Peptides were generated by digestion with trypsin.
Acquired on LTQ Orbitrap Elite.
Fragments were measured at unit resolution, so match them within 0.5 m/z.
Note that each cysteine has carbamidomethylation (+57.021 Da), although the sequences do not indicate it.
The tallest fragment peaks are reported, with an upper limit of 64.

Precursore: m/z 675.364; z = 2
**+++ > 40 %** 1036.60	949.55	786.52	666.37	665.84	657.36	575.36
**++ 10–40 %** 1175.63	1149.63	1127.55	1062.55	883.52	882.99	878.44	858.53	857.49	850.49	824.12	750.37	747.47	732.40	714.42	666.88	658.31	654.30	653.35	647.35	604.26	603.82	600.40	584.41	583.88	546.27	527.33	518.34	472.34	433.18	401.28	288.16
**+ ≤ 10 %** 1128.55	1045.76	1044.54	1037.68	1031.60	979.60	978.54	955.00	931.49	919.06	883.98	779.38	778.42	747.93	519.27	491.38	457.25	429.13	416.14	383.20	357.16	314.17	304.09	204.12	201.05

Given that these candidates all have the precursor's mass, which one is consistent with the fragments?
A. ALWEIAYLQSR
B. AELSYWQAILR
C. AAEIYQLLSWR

Selected: B, AELSYWQAILR. Match counts for b and y ions: 4 for A, 16 for B and 3 for C.

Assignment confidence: 0.99
Identified fragments: b2 (201.05) | y2 (288.16) | b3 (314.17) | b4-H2O (383.20) | y3 or b4 (401.28) | y4 (472.34) | b5-H2O (546.27) | y9^2 (575.36) | y5 (600.40) | precursor-H2O^2 (666.37) | b6-H2O (732.40) | b6 (750.37) | y6 (786.52) | b7 (878.44) | b8-H2O (931.49) | y7 (949.55) | y8 (1036.60) | y8 iso1 (1037.68) | b9-H2O (1044.54) | b9 (1062.55) | y9 (1149.63) | b10 (1175.63)